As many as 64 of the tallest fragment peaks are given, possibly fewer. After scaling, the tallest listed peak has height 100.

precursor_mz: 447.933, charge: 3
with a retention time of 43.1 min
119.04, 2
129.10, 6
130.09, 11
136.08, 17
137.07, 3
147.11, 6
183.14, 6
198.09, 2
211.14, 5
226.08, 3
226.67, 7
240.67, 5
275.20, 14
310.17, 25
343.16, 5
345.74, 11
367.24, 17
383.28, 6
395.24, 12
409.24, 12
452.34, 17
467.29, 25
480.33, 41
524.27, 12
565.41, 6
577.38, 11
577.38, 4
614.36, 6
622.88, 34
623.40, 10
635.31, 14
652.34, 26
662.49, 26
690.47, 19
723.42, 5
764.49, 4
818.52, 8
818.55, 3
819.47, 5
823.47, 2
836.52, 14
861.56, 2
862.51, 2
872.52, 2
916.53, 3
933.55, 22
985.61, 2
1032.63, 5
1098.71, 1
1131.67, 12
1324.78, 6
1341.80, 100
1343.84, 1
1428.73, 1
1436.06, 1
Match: LPIEAKLPWFK (98%)
Modifications: none | Monoisotopic mass: 1340.7856 Da | Share of listed intensity explained: 30% | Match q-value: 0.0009 | Measured neutral mass: 1340.777 Da | Order not shown by the fragments: L1-P2, I3-A5, W9-F10
Fragment assignments: y1-H2O = 129.10 | y1-NH3 = 130.09 | y1 = 147.11 | a2 = 183.14 | b2 = 211.14 | y3²⁺ = 240.67 | y5²⁺ = 345.74 | b7²⁺ = 383.28 | y3 = 480.33 | b5 = 524.27 | y4 = 577.38 | b6 = 652.34 | y5 = 690.47 | y6 = 818.52 | b8 = 862.51 | y7-NH3 = 872.52 | y9 = 1131.67

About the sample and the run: Protein digestion was performed with trypsin. Fragments were measured at unit resolution, so match them within 0.5 m/z.